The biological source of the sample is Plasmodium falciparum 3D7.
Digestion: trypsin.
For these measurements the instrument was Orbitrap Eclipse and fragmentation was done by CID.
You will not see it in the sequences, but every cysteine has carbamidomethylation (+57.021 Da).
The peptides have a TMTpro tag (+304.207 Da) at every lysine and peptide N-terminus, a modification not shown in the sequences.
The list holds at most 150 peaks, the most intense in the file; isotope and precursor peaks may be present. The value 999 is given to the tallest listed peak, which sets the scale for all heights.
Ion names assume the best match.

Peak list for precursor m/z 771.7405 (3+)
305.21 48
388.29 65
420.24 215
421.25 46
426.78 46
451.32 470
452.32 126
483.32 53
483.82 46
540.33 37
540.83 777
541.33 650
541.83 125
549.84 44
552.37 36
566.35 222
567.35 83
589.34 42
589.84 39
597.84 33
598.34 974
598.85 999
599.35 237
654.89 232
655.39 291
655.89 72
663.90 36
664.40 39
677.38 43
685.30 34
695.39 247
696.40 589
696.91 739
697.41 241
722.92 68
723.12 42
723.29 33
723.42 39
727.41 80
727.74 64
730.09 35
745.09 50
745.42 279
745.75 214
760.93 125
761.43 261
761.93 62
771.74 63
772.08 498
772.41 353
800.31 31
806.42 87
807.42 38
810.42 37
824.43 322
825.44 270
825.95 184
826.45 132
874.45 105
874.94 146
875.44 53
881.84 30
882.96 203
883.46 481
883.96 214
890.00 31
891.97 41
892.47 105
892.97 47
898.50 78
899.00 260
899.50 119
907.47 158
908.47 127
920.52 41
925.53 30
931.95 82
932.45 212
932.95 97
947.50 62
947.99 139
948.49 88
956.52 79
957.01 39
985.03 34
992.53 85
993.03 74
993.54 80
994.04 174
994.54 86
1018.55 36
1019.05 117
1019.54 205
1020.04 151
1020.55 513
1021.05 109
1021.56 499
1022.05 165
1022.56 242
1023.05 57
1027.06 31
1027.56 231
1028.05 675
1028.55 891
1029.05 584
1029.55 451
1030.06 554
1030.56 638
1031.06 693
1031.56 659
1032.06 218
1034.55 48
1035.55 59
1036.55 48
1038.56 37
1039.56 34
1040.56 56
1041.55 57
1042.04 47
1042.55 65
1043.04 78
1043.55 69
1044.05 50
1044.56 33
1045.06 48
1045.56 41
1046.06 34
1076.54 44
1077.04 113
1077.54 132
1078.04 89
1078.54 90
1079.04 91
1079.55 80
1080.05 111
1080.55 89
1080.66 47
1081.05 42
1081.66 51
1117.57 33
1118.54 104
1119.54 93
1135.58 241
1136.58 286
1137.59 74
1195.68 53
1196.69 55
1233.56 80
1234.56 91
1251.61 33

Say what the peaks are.
305.21 is intact tag, 420.24 is b1, 421.25 is b1+i, 426.78 is b2^2, 451.32 is y1, 452.32 is y1+i, 483.32 is b3^2, 483.82 is b3^2+i, 540.83 is b4^2, 541.33 is b4^2+i, 541.83 is b4^2+2i, 566.35 is y2, 567.35 is y2+i, 589.34 is b5-H2O^2, 589.84 is b5-H2O^2+i, 598.34 is b5^2, 598.85 is b5^2+i, 599.35 is b5^2+2i, 654.89 is b6^2, 655.39 is b6^2+i, 655.89 is b6^2+2i, 677.38 is y3-H2O, 695.39 is y3, 696.40 is b7-H3PO4^2, 696.91 is b7-H3PO4^2+i, 697.41 is b7-H3PO4^2+2i, 760.93 is b8-H3PO4^2, 771.74 is parent^3, 806.42 is y4-H2O, 807.42 is y4-H2O+i, 824.43 is y4, 825.44 is y4+i, 826.45 is y4+2i, 882.96 is b10-H3PO4^2, 898.50 is y10-H3PO4^2, 907.47 is y5-H3PO4, 908.47 is y5-H3PO4+i, 931.95 is b10^2, 1020.55 is y6-H3PO4, 1021.56 is y6-H3PO4+i, 1022.56 is y6-H3PO4+2i, 1080.66 is b4, 1081.66 is b4+i, 1118.54 is y6, 1119.54 is y6+i, 1135.58 is y7-H3PO4, 1136.58 is y7-H3PO4+i, 1137.59 is y7-H3PO4+2i, 1195.68 is b5, 1196.69 is b5+i, 1233.56 is y7, 1234.56 is y7+i

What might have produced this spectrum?
DKLDDLT[Phospho]EEDK (confidence 0.99)

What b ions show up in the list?
b1, b2, b3, b4, b5, b6 and b10.

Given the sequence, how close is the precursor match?
By calculation the m/z is 771.7396, which means an error of +1.1 ppm.